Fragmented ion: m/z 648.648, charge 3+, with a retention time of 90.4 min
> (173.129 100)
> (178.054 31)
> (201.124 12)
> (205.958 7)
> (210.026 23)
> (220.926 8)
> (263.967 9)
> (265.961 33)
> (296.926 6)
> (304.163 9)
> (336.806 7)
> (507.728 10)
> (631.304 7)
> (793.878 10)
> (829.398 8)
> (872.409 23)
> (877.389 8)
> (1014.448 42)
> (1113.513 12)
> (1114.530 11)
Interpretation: SLSAEETIVHEDVTEER, highly likely, 90%
Molecular formula: C80H130N22O34 | Theoretical neutral mass: 1942.9120 Da | Source protein: Translation initiation factor, putative (Tc00.1047053511303.60, Q4DSL1) | Measured neutral mass: 1942.922 Da
Fragment ions:
304.163  y2
877.389  y7
1014.448  y8
507.728  y8^2
1113.513  y9
872.409  y15^2
201.124  b2
173.129  a2

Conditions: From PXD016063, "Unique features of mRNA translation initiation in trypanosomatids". Species listed for the study: Leishmania tarentolae and Trypanosoma cruzi strain CL Brener. Proteolysis: trypsin. MS instrument: Q Exactive.